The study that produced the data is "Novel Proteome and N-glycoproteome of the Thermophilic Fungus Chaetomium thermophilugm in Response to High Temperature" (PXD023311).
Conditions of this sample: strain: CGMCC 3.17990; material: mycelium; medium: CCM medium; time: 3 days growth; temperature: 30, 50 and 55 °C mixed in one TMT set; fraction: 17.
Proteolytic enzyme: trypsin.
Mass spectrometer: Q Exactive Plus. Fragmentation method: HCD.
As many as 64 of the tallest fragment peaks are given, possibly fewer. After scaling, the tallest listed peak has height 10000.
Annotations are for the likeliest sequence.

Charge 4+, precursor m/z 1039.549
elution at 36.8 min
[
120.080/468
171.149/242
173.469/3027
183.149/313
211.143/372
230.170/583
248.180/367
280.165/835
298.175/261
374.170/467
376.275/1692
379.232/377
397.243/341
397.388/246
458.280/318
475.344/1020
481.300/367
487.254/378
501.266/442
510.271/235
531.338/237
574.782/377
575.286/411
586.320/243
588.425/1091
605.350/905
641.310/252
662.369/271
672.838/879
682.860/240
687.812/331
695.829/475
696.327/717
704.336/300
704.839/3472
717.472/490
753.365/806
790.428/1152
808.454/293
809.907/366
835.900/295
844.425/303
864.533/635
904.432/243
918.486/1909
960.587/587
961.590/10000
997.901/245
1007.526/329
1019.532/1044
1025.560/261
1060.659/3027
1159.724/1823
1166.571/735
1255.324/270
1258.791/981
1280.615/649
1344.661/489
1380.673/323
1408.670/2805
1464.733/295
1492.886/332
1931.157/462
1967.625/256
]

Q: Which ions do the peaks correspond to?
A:
120.080 → imm(F)
183.149 → int(PL-CO)
211.143 → int(PL)
230.170 → whole tag
280.165 → int(PLS-H2O)
298.175 → int(PLS)
374.170 → int(PFE)
376.275 → y1
397.243 → int(PLSV)
458.280 → b2
475.344 → y2
481.300 → y6^2
487.254 → int(PFEL)
586.320 → int(PFELV)
588.425 → y3
605.350 → b3
662.369 → b4
717.472 → y4
790.428 → b5
864.533 → y5
918.486 → b6
961.590 → y6
1019.532 → b7
1060.659 → y7
1159.724 → y8
1166.571 → b8
1258.791 → y9
1280.615 → b9
1380.673 → a10
1408.670 → b10
1492.886 → y11

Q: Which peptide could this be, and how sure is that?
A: (tmt)-DLFGQQTM(ox)NQPLSVLTGASAGATESFVVVPFELVK(tmt)
Conf.: fairly high, 90%
Alternatives: n/a

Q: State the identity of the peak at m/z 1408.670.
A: m/z 1408.670 is identified as b10, representing the first 10 residues (DLFGQQTMNQ), charge 1+.

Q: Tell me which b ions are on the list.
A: b2, b3, b4, b5, b6, b7, b8, b9 and b10.